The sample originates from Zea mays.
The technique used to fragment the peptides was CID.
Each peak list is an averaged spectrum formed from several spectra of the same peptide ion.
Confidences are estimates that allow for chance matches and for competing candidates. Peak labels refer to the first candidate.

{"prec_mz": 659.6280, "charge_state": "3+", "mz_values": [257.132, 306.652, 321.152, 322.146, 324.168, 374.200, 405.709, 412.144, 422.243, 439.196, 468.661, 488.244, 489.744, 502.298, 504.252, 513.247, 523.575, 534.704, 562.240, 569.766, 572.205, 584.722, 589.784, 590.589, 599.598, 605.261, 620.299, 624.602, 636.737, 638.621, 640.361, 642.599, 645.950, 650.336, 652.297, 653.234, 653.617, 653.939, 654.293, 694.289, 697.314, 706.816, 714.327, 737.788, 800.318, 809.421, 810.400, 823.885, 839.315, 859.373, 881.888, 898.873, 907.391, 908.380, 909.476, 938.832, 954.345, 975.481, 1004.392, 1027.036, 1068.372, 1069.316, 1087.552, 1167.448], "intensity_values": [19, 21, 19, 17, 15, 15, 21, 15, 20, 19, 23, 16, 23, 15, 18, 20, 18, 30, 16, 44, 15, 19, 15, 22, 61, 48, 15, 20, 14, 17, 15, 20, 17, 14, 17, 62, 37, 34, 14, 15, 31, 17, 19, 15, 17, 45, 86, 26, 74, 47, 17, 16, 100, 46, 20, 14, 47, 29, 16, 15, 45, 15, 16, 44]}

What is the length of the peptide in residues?
16 residues in total.

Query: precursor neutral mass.
Result 1975.862 Da; calc: (m/z − 1.00728) × 3.

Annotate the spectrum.
653.234 is y5, 839.315 is y6, 954.345 is y7, 1068.372 is y8, 534.704 is y8(2+), 1167.448 is y9, 737.788 is y12(2+), 907.391 is y15(2+), 605.261 is y15(3+), 374.200 is b3, 697.314 is b6, 810.400 is b7, 405.709 is b7(2+), 909.476 is b8, 569.766 is b10(2+), 468.661 is y7-H2O(2+), 1004.392 is y8-CH4SO, 898.873 is y15-NH3(2+), 654.293 is b11-NH3(2+), 653.617 is precursor-H2O(3+), 653.939 is precursor-NH3(3+)

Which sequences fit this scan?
{"YPIEHGIVNN[+0.9840]WDDM[+15.9949]EK": "probable"}